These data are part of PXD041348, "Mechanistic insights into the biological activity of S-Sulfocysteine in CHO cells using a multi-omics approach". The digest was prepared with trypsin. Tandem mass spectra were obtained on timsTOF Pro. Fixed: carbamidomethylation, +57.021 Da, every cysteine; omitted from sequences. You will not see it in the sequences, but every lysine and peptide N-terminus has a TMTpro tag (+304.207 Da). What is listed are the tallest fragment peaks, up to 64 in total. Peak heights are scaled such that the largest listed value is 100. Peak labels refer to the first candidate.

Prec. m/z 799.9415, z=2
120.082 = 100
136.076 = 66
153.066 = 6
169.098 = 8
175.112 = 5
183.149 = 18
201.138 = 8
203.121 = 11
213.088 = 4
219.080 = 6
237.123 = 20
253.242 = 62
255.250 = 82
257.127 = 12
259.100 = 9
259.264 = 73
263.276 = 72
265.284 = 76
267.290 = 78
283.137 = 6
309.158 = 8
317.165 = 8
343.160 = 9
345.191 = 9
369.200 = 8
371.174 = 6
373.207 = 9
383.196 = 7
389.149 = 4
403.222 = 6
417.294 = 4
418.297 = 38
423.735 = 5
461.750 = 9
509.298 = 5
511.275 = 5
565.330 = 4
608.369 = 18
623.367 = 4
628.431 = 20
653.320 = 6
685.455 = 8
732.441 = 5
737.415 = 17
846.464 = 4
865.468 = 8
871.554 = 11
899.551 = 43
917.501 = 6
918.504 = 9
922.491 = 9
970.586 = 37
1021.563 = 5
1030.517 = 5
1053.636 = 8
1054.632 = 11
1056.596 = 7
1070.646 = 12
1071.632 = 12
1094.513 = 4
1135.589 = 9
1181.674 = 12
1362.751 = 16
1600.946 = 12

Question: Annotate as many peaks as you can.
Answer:
y2 +FA	237.123
b1 +L	418.297
b3 +PI	628.431
b4 +G	685.455
b6 +DV	899.551
b7 +A	970.586
b8 +T	1071.632
b10 +QY	1362.751
b9-H2O	1181.674
a6	871.554
int(GDVA)	343.160
imm. F	120.082
imm. Y	136.076

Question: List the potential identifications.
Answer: LPIGDVATQYFA
ID confidence: 99%

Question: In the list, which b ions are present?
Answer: b1, b3, b4, b6, b7, b8 and b10.

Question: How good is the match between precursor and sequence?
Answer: Referenced to the computed m/z of 799.9411, the error is +0.5 ppm.

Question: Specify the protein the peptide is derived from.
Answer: T-complex protein 1 subunit eta (Cct7, A0A8C2LPX1), residues 293 to 304; the same sequence is also encoded elsewhere (other genes: 1).